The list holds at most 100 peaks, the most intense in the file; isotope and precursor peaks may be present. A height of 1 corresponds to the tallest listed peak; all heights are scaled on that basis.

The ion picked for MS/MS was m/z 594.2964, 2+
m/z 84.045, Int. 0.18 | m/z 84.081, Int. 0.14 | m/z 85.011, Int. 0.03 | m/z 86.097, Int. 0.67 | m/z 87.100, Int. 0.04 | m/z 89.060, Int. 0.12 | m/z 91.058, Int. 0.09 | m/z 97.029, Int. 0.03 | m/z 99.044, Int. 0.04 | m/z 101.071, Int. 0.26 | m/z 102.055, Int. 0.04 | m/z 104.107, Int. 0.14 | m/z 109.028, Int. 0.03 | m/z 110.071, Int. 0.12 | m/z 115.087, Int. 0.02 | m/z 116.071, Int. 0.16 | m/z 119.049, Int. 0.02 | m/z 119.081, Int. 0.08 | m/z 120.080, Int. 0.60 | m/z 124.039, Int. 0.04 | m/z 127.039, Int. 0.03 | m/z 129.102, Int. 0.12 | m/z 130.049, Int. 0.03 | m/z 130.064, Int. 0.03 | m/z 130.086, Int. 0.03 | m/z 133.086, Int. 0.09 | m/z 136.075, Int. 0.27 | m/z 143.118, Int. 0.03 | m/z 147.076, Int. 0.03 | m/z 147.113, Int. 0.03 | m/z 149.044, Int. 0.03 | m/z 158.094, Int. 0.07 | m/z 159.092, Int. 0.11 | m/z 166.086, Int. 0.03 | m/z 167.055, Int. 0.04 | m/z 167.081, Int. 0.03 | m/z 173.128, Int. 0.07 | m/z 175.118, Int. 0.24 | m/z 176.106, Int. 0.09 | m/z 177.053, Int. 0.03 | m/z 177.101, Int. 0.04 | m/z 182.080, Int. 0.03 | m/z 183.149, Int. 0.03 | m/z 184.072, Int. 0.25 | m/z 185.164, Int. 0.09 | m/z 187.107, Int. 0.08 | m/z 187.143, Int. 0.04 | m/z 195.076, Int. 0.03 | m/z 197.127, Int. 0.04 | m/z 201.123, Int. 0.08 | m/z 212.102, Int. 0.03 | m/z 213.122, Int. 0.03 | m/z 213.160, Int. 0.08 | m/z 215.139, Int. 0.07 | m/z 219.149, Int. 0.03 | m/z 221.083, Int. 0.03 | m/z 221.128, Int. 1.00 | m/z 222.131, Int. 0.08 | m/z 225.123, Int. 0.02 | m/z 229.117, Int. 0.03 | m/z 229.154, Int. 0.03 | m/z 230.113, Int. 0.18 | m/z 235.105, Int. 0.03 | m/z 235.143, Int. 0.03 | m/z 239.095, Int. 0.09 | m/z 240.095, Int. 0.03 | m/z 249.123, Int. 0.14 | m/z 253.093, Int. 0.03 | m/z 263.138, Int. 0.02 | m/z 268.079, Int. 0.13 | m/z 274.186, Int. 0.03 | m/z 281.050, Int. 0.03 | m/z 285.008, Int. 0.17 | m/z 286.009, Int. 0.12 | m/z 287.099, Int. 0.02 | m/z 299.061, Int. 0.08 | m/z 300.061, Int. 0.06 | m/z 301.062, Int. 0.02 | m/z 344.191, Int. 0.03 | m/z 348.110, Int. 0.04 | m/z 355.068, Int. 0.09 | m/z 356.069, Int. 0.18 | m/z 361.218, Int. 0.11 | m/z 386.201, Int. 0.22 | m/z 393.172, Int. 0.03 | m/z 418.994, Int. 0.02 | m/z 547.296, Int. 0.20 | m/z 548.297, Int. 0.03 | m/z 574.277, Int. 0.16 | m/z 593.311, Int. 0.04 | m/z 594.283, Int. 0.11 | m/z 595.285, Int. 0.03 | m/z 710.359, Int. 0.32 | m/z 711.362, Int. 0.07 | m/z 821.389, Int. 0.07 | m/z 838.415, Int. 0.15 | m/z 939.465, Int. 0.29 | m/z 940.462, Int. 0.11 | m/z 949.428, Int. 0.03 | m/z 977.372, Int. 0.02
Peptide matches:
#1 TFTQYWSVR, probability 0.99
Modifications: none; Chemical formula: C56H78N14O15; Precursor mass error: +1.0 ppm; Matched intensity: 44%; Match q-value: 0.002; Measured neutral mass: 1186.578 Da; Specificity: one end was not made by the enzyme; Order not shown by the fragments: T1-F2
Fragment annotation: y1 175.118 | y2 274.186 | y3 361.218 | y4 547.296 | y5 710.359 | y6 838.415 | y7 939.465 | b2 249.123 | y1-NH3 158.094 | y3-NH3 344.191 | y6-NH3 821.389 | a2 221.128 | imm(Q-NH3) 84.045 | imm(Q) 101.071 | imm(F) 120.080 | imm(Y) 136.075 | imm(W) 159.092 | a2 iso1 222.131 | y4 iso1 548.297 | y5 iso1 711.362 | y7 iso1 940.462

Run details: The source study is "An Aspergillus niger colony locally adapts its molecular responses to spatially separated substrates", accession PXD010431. The sample was sourced from Aspergillus niger. The study asks whether a single Aspergillus niger colony adapts its molecular responses locally when different parts of it grow on spatially separated carbon substrates (glucose, wheat bran, sugar beet pulp). Colony sections were profiled by transcriptomics, proteomics and metabolomics; this dataset holds a proteomics run. Colony section proteins digested with trypsin; peptides analysed by LC-MS/MS on a Q Exactive. Experimental condition: extract: tryptic peptides. Cleavage enzyme: trypsin. MS instrument: Q Exactive.